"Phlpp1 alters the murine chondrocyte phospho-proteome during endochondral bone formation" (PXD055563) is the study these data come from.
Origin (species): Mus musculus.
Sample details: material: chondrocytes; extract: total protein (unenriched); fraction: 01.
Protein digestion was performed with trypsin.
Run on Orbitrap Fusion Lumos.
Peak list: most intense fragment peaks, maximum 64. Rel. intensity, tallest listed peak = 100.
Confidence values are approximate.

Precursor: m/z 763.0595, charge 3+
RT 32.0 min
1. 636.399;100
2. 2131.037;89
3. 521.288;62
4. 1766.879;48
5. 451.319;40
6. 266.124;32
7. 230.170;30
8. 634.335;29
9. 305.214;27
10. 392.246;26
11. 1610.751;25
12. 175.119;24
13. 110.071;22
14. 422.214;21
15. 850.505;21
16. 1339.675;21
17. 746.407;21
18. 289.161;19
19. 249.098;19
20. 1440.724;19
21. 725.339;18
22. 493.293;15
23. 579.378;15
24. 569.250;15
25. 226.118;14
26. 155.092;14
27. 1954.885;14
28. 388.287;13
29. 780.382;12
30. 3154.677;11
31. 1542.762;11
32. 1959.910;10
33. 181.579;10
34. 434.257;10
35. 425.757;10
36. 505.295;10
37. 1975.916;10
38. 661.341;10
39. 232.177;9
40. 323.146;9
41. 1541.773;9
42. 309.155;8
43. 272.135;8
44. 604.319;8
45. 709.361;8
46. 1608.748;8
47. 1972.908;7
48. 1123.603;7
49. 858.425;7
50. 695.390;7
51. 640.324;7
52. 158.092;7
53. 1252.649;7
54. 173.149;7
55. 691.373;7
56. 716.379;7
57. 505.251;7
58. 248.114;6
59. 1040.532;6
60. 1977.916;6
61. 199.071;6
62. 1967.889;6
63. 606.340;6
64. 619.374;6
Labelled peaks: y1+ at 175.119, y2+ at 289.161, y4+ at 850.505, y4++ at 425.757, y7+ at 1123.603, y8+ at 1252.649, y9+ at 1339.675, y10+ at 1440.724, y11+ at 1541.773, y13+ at 1766.879, b1+ at 392.246, b2+ at 521.288, b4+ at 746.407, y1-NH3+ at 158.092, y2-NH3+ at 272.135, y9-H2O++ at 661.341, a2+ at 493.293, cleaved tag at 305.214
Putative peptide: [+304.2071]-SEPQTTSEASDK[+304.2071]ENR
Conf.: firm
Modifications: a TMTpro tag on the N-terminus and a TMTpro tag on K12 | Formula: C81[13C]14H157N23[15N]4O37 | Calculated mass: 2286.1585 Da | Mass error: -0.8 ppm | From protein: Crystallin beta-gamma domain containing 1 (Crybg1, A0A0G2JG52) | Organism: Mus musculus